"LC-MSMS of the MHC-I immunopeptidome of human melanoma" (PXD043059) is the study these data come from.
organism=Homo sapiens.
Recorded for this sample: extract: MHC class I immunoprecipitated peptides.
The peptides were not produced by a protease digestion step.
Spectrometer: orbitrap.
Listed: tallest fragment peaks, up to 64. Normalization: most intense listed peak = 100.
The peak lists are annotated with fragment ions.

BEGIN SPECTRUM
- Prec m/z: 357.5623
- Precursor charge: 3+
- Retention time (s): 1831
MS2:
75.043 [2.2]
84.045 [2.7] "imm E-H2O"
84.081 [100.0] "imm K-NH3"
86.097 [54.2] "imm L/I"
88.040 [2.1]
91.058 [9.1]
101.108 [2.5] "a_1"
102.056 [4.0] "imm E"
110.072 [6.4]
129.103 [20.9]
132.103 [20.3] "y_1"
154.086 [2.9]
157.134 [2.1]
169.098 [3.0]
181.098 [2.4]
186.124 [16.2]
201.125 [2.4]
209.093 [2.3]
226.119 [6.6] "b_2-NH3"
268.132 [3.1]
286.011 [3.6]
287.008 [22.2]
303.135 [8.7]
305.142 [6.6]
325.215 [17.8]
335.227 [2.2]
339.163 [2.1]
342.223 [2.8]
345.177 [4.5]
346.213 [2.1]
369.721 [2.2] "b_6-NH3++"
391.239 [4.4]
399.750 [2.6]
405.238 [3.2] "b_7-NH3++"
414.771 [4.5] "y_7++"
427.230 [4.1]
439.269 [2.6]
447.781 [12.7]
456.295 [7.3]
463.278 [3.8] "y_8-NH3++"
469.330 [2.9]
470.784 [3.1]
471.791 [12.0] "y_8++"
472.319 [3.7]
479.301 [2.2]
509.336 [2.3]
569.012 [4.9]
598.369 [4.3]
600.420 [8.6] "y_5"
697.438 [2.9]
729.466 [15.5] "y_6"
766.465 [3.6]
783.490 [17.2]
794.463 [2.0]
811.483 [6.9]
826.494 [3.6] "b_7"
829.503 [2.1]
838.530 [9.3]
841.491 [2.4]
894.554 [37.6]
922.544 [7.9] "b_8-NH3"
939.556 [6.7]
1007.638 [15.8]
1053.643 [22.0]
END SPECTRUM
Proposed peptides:
#1 KNVEKRALL | 99%
PTMs: none
Calculated monoisotopic mass: 1069.6608 Da
Precursor error: +4.0 ppm
Intensity explained: 43%
Backbone bonds with an ion: 6 of 8
Protein's organism: Homo sapiens
Order taken from the database: K5-A7